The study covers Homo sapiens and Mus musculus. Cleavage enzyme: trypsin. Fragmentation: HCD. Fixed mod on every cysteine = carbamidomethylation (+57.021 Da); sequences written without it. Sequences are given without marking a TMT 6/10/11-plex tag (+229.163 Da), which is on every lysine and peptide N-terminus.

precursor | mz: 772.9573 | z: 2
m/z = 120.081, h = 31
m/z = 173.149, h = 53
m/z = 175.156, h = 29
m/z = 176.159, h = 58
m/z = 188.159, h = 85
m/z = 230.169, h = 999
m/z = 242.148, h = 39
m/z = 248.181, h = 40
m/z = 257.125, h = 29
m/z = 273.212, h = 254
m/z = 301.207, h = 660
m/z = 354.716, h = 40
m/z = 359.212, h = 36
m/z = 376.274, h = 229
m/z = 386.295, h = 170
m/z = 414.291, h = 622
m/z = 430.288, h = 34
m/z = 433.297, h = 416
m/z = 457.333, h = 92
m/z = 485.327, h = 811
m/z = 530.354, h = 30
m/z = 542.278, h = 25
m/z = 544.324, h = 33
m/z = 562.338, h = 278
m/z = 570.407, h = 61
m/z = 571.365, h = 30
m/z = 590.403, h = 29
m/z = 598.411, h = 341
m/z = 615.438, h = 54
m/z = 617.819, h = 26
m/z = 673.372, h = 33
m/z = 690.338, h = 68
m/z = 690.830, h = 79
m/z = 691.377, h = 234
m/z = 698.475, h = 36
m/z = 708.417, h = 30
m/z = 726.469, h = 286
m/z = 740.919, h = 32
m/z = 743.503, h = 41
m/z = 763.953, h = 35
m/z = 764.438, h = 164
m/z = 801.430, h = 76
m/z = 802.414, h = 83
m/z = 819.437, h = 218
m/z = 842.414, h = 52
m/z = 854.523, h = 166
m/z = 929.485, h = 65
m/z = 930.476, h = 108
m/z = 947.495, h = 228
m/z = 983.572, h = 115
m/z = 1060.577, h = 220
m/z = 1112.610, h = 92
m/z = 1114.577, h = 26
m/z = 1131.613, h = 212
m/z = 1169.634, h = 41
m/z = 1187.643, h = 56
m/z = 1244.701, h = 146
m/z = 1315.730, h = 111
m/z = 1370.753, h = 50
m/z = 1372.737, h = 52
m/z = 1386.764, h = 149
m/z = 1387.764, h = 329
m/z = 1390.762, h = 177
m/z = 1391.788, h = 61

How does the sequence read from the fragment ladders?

A precursor at m/z 772.9573 with charge 2+ means a neutral mass of 1543.900 Da.

The y ladder begins at 19.018 (water plus a proton) and is read from the C-terminus:
y1 376.274: +357.256 = K(+229.16)
y2 433.297: +57.023 = G
y3 562.338: +129.041 = E
y4 691.377: +129.039 = E
y5 819.437: +128.060 = Q
y6 947.495: +128.058 = Q
y7 1060.577: +113.082 = L/I
y8 1131.613: +71.036 = A
y9 1244.701: +113.088 = L/I
Interval from the last y ion to the full peptide (MH+): 300.21 = A with the terminal +229.16

b series, N-terminal end first, starting from the mass of a proton (1.007):
b1 301.207: +300.200 = A with the terminal +229.16
b2 414.291: +113.084 = L/I
b3 485.327: +71.036 = A
b4 598.411: +113.084 = L/I
b5 726.469: +128.058 = Q
b6 854.523: +128.054 = Q
b7 983.572: +129.049 = E
b8 1112.610: +129.038 = E
b9 1169.634: +57.024 = G
Remaining mass between the last b ion and MH+ - H2O: 357.26 = K(+229.16)

The peptide comes out as ALALQQEEGK, calculated mass 1543.898 Da. The ladders do not distinguish L from I.

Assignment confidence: very high
Annotation: y1 = 376.274 | y2 = 433.297 | y3 = 562.338 | y4 = 691.377 | y5 = 819.437 | y6 = 947.495 | y7 = 1060.577 | y8 = 1131.613 | y9 = 1244.701 | b1 = 301.207 | b2 = 414.291 | b3 = 485.327 | b4 = 598.411 | b5 = 726.469 | b6 = 854.523 | b7 = 983.572 | b8 = 1112.610 | b9 = 1169.634 | y3-H2O = 544.324 | y4-H2O = 673.372 | y5-H2O = 801.430 | y5-NH3 = 802.414 | y6-H2O = 929.485 | y6-NH3 = 930.476 | a1 = 273.212 | a2 = 386.295 | a3 = 457.333 | a5 = 698.475 | p-H2O++ = 763.953 | p-NH3++ = 764.438 | internal LQ = 242.148 | internal QQ = 257.125 | intact tag = 230.169